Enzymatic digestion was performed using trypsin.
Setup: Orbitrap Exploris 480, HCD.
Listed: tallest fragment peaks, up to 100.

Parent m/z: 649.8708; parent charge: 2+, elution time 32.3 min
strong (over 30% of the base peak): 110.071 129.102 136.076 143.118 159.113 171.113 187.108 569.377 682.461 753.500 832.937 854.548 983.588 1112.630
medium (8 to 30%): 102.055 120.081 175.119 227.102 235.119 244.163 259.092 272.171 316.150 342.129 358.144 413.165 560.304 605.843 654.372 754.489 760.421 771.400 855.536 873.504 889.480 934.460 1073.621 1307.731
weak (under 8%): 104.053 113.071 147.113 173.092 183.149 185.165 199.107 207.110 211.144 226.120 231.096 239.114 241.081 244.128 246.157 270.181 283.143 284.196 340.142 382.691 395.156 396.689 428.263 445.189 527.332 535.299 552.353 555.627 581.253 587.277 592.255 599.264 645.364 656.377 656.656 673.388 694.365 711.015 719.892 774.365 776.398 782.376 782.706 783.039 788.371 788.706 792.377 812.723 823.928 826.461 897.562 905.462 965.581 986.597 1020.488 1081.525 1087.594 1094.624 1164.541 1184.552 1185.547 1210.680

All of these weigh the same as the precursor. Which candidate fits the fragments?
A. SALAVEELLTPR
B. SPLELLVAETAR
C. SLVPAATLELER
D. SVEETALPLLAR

Candidate D: SVEETALPLLAR. Matching the b and y ions to the spectrum gives 2 for A, 2 for B, 2 for C and 11 for D.

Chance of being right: 99%
Interpreted peaks: 175.119 y1 +R, 246.157 y2 +A, 569.377 y5 +PLL, 682.461 y6 +L, 753.500 y7 +A, 854.548 y8 +T, 983.588 y9 +E, 1112.630 y10 +E, 187.108 b2 +SV, 316.150 b3 +E, 445.189 b4 +E, 552.353 y5-NH3, 965.581 y9-H2O, 1094.624 y10-H2O, 599.264 b6-H2O, 159.113 a2, 102.055 imm(E)
Further peaks fit a co-eluting peptide: AVLPEMPHSIISIGGTTPK, charge 3, m/z 650.03; its peaks: 147.113 y1, 171.113 b2, 244.163 y2, 284.196 b3, 560.304 y6, 673.388 y7, 760.421 y8, 873.504 y9, 1073.621 y11, 1210.680 y12, 1307.731 y13